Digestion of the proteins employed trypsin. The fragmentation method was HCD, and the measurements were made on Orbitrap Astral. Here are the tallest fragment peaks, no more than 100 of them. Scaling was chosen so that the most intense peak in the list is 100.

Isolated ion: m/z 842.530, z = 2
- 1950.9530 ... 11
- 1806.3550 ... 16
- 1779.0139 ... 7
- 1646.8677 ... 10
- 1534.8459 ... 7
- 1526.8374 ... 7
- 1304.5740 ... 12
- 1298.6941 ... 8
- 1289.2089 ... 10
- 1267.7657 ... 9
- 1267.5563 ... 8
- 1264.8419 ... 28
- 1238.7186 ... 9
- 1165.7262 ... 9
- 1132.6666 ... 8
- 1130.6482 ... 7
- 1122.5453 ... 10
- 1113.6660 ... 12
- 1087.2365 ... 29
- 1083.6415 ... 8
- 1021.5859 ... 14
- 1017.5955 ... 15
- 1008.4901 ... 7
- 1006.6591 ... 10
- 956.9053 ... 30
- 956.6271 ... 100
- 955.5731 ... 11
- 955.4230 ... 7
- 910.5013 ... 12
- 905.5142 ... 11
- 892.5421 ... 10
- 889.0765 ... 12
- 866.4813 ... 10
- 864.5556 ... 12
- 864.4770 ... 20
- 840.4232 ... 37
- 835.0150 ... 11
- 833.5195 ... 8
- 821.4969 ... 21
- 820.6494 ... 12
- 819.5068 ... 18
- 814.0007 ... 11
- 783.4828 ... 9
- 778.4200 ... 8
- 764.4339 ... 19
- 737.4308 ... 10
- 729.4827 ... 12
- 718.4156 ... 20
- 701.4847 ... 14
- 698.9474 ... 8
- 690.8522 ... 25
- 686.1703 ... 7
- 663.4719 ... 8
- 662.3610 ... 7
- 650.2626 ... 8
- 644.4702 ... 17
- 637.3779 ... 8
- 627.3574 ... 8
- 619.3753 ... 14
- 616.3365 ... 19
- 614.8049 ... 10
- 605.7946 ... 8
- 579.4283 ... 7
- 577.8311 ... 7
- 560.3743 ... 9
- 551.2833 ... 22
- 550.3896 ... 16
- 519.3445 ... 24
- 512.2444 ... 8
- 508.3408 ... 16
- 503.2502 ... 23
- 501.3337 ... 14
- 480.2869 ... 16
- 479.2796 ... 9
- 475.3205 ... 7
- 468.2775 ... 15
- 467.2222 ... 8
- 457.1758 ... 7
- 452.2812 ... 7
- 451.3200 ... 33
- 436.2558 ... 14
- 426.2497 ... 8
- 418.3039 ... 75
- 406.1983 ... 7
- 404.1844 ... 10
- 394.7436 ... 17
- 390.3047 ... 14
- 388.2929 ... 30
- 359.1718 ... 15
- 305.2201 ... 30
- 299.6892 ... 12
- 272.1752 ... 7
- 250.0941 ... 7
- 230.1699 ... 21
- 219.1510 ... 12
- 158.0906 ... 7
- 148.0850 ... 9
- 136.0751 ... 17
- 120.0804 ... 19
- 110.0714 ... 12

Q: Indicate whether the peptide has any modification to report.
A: Yes, report a TMTpro tag on the N-terminus and a TMTpro tag on K9.

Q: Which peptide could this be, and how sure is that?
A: (tmtpro)-LTPLYELVK(tmtpro) - confident

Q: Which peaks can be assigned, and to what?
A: 136.08 [immonium Y], 390.30 [a1], 418.30 [b1], 451.32 [y1], 501.33 [b2-H2O], 519.34 [b2], 550.39 [y2], 663.47 [y3], 701.48 [a4], 729.48 [b4], 833.52 [p-H2O++], 864.56 [a5], 892.54 [b5], 955.57 [y5], 1021.59 [b6], 1165.73 [y7]

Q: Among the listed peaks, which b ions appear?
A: b1, b2, b4, b5 and b6.

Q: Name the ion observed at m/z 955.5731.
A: m/z 955.5731 is identified as y5, representing the last 5 residues (YELVK), charge 1+.

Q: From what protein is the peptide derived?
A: Complement component C7 (C7, P10643), residues 421 to 429.

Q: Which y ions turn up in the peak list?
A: y1, y2, y3, y5 and y7.